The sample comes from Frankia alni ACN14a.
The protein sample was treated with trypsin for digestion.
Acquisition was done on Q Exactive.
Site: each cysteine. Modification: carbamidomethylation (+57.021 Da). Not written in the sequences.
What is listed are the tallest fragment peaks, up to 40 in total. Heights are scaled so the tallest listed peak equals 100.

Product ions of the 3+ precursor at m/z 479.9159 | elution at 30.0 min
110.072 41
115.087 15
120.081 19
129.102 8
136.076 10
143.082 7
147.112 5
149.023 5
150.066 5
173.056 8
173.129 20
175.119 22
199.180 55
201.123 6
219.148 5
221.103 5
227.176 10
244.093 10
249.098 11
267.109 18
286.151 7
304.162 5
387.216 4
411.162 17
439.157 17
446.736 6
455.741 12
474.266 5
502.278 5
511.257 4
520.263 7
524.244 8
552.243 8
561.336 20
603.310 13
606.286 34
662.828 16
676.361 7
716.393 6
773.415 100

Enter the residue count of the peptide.
13 residues long.

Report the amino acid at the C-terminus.
R, that is, arginine.

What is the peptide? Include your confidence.
LLGDEHPDTLTAR (prob. 99%)

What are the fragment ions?
110.072 imm H
175.119 y1
199.180 a2
227.176 b2
249.098 int. EH-H2O
267.109 int. EH
387.216 y7++
439.157 int. GDEH
446.736 y8-H2O++
455.741 y8++
511.257 y9-H2O++
520.263 y9++
561.336 y5
606.286 y11++
662.828 y12++
676.361 y6
773.415 y7
Another precursor seems to contribute: DGAIEIEGR/2 at m/z 480.24, with b2 173.056, b3 244.093, y4 474.266, y5 603.310, y6 716.393